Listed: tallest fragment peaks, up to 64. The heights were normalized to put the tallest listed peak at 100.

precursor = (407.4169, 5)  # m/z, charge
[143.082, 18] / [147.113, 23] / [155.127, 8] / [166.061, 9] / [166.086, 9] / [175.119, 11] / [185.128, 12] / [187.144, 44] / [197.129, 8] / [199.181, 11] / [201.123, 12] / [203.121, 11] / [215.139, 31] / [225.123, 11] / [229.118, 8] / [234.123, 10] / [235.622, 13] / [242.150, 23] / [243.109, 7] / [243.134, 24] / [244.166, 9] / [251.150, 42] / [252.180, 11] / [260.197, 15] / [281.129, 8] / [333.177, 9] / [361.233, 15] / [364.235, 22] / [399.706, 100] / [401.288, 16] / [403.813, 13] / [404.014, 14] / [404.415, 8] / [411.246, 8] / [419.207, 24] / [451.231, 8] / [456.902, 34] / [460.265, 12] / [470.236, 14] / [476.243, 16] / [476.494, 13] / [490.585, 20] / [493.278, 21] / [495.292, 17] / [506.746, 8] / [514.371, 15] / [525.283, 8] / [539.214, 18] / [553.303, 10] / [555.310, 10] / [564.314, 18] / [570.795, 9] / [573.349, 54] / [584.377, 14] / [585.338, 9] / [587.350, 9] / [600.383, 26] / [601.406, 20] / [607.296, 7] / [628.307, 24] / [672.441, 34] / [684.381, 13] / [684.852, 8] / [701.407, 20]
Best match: IHLEATLDKELYHHGEK [99%]
Calculated mass: 2032.0378 Da; Precursor mass error: +5.1 ppm; Explained intensity: 30%; Cleavages seen: 12 of 16; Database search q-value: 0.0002; Taxon: Drosophila melanogaster; Precursor neutral mass: 2032.048 Da; Stretches of unproven order: I1-H2, E10-Y12, G15-E16
Interpreted peaks:
147.113  y1
235.622  y4(2+)
251.150  b2
333.177  y3
364.235  b3
403.813  prec-18(5+)
404.014  prec-17(5+)
419.207  y10(3+)
451.231  int(HLEA)
456.902  y11(3+)
470.236  y4
490.585  y12(3+)
493.278  b4
506.746  y8(2+)
564.314  b5
570.795  y9(2+)
607.296  y5
628.307  y10(2+)
684.852  y11(2+)

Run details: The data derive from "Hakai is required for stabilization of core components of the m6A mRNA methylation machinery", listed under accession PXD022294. The sample was obtained from Drosophila melanogaster. Recorded for this sample: strain: S2R+; material: cells; silac mix: Hakai knockdown (heavy) vs lacZ control knockdown (light), forward. Digestion enzyme: trypsin. Peptides were fragmented with HCD and the spectra were recorded on Q Exactive Plus.